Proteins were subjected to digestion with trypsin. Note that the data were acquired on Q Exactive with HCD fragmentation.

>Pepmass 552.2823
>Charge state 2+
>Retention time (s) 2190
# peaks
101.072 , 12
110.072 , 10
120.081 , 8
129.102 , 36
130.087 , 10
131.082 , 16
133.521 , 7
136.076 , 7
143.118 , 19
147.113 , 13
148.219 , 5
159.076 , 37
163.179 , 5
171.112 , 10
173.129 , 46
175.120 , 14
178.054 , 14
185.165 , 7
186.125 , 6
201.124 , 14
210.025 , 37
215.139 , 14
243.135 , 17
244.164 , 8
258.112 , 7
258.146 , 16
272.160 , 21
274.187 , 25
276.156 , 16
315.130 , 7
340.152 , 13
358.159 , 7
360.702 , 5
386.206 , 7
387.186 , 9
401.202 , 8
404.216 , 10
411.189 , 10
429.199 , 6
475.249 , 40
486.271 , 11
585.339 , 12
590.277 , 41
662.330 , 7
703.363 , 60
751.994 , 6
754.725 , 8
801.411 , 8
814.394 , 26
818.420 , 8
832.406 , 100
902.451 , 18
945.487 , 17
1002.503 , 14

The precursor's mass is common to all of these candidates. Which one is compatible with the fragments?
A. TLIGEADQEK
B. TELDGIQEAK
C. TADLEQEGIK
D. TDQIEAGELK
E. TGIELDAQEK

E, sequence TGIELDAQEK. Matches (b and y ions) = 6 for A, 3 for B, 4 for C, 2 for D and 12 for E.

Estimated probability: 99%
Explained peaks:
832.406	y7
703.363	y6
590.277	y5
475.249	y4
159.076	b2
129.102	y1-H2O
814.394	y7-H2O
272.160	b3
143.118	GI-CO internal
243.135	IE internal
945.487	y8
258.146	y2-H2O
276.156	y2
131.082	a2
1002.503	y9
215.139	IE-CO internal
340.152	ELD-H2O internal
147.113	y1
101.072	imm. Q
130.087	y1-NH3
171.112	GI internal
404.216	y3
387.186	y3-NH3
244.164	a3
401.202	b4
358.159	ELD internal
315.130	DAQ internal
386.206	y3-H2O
429.199	ELDA internal